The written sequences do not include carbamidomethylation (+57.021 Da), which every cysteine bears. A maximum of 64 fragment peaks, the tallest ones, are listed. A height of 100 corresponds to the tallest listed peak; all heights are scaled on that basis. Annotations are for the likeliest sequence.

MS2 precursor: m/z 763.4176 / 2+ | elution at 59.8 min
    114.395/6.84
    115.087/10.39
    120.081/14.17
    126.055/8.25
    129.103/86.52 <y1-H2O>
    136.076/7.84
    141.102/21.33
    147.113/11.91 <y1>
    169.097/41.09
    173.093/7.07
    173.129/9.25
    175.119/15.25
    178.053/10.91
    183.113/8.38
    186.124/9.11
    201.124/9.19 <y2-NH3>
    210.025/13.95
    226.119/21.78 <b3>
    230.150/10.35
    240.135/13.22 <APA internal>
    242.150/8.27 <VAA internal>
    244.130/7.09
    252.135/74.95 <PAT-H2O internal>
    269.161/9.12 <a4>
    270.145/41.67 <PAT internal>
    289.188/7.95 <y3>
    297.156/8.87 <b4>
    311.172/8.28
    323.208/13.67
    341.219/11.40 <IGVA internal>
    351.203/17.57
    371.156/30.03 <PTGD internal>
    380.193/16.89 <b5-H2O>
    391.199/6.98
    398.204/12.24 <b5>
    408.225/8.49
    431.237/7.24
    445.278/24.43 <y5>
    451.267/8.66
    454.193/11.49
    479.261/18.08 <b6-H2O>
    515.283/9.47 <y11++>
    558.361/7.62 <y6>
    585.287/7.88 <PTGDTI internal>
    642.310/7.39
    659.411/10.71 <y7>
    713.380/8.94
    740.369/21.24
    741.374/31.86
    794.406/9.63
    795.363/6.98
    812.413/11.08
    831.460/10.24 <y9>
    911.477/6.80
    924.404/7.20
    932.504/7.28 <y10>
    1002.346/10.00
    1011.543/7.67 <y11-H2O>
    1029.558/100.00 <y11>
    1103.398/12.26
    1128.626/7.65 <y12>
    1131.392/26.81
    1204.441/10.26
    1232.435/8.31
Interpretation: GAPATVPTGDTIGVAAK
Probability correct: 0.99
Also possible: none found
PTMs: none
Formula: C66H112N18O23
Calculated monoisotopic mass: 1524.8148 Da
Share of listed intensity explained: 55%
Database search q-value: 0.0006
Neutral mass: 1524.821 Da

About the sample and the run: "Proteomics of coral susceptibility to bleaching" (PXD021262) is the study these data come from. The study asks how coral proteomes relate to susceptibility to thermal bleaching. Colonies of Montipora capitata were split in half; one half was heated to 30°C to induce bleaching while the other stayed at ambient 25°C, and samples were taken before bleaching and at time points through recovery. Recorded for this sample: organism: Montipora capitata; material: coral tissue and skeletal matrix. Protein cleavage by trypsin. Spectra were acquired by HCD fragmentation; the instrument was Q Exactive.